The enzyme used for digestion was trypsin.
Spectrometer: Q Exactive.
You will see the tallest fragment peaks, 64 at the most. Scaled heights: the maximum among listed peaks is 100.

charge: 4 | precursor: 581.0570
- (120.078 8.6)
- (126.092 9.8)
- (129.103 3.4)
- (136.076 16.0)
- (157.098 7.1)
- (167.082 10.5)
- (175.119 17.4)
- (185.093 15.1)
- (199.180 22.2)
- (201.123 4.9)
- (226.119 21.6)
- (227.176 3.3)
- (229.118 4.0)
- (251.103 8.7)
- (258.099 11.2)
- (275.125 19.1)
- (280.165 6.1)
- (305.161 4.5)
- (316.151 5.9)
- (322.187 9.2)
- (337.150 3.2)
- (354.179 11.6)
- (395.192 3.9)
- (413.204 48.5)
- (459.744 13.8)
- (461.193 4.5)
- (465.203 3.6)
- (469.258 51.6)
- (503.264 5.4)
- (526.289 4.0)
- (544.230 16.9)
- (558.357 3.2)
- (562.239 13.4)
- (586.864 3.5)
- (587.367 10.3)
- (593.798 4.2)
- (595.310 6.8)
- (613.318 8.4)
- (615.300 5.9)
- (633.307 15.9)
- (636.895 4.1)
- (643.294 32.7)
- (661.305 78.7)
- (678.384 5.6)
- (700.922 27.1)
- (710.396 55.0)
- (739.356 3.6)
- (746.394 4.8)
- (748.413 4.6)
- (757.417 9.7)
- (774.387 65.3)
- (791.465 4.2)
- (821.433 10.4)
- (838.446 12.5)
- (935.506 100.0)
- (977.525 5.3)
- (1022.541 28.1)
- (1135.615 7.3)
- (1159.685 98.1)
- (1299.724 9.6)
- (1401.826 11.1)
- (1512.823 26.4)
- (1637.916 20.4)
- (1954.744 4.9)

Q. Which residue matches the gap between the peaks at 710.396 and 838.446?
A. The separation is 128.050, consistent with glutamine (Q) at residue mass 128.059.

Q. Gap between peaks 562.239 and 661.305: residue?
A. For a gap of 99.066, the match is valine (V), with residue mass 99.068.

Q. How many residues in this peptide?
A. Length: 20 residues.

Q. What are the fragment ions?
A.
mz,ion
175.12,y1 +R
322.19,y2 +F
469.26,y3 +F
710.40,y5 +QI
838.45,y6 +Q
935.51,y7 +P
1022.54,y8 +S
1135.62,y9 +L
275.13,b2 +HH
461.19,b4 +GE
562.24,b5 +T
661.31,b6 +V
774.39,b7 +L
593.80,b11^2
305.16,y2-17
821.43,y6-17
459.74,y7-17^2
503.26,y8-17^2
544.23,b5-18
643.29,b6-18
633.31,a6
746.39,a7
157.10,internal PS-28
167.08,internal PS-18
185.09,internal PS
201.12,internal TV
226.12,internal PQ
229.12,internal LD
316.15,internal SLD
354.18,internal PQQ
413.20,internal PSLD
526.29,internal PSLDL
613.32,internal PSLDLS

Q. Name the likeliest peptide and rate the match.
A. HHGETVLPSLDLSPQQIFFR
How sure: 0.99

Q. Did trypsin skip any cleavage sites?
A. No.

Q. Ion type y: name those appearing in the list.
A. y1, y2, y3, y5, y6, y7, y8 and y9.

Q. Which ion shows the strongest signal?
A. Ion: y7. m/z: 935.506. Corresponds to the last 7 residues (PQQIFFR), charge 1+.

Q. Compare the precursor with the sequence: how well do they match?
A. The deviation from the calculated m/z of 581.0564 is +1.1 ppm.